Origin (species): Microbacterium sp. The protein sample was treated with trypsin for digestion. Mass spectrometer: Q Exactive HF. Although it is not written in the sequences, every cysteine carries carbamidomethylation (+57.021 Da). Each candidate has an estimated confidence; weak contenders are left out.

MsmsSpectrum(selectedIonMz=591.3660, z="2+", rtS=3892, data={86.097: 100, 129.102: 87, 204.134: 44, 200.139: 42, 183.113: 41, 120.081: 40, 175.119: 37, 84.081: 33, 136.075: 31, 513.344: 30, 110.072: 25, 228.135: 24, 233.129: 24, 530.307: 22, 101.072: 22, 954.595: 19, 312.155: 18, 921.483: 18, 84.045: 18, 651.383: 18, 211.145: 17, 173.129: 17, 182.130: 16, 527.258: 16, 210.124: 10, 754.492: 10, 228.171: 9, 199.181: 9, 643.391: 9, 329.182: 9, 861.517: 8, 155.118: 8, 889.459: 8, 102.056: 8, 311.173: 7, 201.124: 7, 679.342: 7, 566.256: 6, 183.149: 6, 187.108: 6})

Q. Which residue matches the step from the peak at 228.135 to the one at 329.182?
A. A gap of 101.047 fits threonine (T), residue mass 101.048.

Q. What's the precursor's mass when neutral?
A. 1180.717 Da, where the mass equals 2 times (m/z − 1.00728).

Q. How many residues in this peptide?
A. 11 amino acid residues.

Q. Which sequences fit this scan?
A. QVTVQLPLVKG
Reliability: 99%
Alternative assignments: none

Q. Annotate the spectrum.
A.
- 84.045: imm(Q-NH3)
- 84.081: imm(K-NH3)
- 86.097: imm(L/I)
- 101.072: a1
- 173.129: int VT-CO
- 183.113: int VT-H2O
- 183.149: int LP-CO
- 187.108: y2-NH3
- 200.139: a2
- 201.124: int VT
- 204.134: y2
- 210.124: b2-H2O
- 211.145: int LP
- 228.135: b2
- 228.171: int VK
- 311.173: b3-H2O
- 312.155: b3-NH3
- 329.182: b3
- 513.344: y5
- 651.383: b6-H2O
- 754.492: y7
- 861.517: b8-H2O
- 954.595: y9

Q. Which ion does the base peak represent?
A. Ion imm(L/I) is the peak at m/z 86.097: the immonium ion of leucine or isoleucine.

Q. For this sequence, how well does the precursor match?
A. The mass error is -0.4 ppm, as the calculated m/z is 591.3663.

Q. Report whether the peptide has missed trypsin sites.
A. 1 left uncut: after K10.